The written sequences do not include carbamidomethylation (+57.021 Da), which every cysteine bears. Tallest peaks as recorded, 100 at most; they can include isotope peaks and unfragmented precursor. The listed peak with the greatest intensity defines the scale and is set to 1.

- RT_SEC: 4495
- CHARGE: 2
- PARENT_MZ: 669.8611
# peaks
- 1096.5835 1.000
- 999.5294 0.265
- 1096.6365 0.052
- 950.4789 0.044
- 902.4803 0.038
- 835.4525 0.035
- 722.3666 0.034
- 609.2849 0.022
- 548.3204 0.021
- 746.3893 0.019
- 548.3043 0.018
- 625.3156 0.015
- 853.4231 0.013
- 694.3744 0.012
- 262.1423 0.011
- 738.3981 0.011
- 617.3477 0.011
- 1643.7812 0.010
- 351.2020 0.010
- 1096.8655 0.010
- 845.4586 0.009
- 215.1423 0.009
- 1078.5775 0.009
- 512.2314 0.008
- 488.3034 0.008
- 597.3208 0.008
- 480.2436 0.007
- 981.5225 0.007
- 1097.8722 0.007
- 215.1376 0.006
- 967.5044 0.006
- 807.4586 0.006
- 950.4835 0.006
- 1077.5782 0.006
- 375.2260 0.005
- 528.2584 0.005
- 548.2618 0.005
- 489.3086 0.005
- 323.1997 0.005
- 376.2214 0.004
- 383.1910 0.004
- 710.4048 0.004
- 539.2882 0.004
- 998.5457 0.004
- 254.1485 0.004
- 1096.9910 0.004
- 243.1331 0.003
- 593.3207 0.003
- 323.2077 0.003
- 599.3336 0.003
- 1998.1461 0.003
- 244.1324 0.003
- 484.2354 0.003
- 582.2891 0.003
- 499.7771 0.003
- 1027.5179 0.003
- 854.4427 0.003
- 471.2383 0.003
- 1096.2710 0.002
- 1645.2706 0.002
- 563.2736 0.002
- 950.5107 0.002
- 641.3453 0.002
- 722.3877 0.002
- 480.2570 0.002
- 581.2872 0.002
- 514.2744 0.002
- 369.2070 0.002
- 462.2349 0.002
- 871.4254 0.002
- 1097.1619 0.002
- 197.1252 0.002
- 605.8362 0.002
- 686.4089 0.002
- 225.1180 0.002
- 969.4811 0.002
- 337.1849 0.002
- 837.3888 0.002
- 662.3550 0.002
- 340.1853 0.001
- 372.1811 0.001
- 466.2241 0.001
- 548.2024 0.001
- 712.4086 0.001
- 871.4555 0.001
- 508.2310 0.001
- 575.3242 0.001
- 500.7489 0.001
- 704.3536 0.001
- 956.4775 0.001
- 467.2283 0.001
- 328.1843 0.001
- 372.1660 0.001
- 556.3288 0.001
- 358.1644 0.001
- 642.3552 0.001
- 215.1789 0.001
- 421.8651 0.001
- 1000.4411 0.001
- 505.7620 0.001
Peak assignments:
871.4555: y6
999.5294: y7
1096.5835: y8
243.1331: b2
340.1853: b3
950.4789: b7
854.4427: y6-NH3
981.5225: y7-H2O
1078.5775: y8-H2O
215.1376: a2
837.3888: int PQRYYE
Proposed peptides:
- IEPQRYYELK (50%)
Neutral mass: 1337.708 Da

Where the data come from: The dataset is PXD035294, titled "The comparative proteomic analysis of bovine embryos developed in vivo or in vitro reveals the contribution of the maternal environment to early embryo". Organism of origin: Bos taurus. The sample was digested using trypsin. Mass spectrometer used: timsTOF.